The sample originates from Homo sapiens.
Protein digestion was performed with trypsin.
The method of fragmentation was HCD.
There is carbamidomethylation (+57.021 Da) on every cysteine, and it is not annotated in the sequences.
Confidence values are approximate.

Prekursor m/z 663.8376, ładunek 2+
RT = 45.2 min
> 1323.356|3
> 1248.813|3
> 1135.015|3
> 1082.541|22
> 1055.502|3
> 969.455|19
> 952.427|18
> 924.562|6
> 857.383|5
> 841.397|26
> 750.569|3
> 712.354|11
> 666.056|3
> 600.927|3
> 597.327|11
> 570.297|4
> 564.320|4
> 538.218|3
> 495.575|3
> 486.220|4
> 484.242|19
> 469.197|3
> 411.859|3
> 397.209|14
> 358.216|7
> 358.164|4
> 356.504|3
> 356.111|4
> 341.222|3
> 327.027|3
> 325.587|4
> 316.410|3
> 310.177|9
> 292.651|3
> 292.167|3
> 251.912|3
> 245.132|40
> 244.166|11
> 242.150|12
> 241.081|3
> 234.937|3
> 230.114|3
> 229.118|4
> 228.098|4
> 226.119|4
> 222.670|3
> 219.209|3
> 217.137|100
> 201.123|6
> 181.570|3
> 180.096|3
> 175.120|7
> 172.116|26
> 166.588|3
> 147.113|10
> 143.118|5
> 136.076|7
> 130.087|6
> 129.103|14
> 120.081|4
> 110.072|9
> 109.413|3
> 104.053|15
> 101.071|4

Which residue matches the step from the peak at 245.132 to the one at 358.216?
The two peaks differ by 113.084; this matches leucine or isoleucine (L/I), residue mass 113.084.

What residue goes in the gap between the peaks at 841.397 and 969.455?
The distance between the peaks is 128.058, which fits the residue mass of glutamine (Q), 128.059.

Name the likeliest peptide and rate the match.
MLLQQ[Deamidated]DLSSYK (0.99)

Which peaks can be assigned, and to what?
101.071 [Q immonium], 104.053 [M immonium], 129.103 [y1-H2O], 130.087 [y1-NH3], 136.076 [Y immonium], 147.113 [y1], 201.123 [int. LS], 217.137 [a2], 229.118 [int. DL], 242.150 [int. LQ], 245.132 [b2], 292.167 [y2-H2O], 310.177 [y2], 358.164 [int. Q[Deamidated]DL], 358.216 [b3], 397.209 [y3], 484.242 [y4], 486.220 [int. LQQ[Deamidated]D], 597.327 [y5], 712.354 [y6], 841.397 [y7], 952.427 [y8-NH3], 969.455 [y8], 1082.541 [y9]

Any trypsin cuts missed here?
The peptide contains none.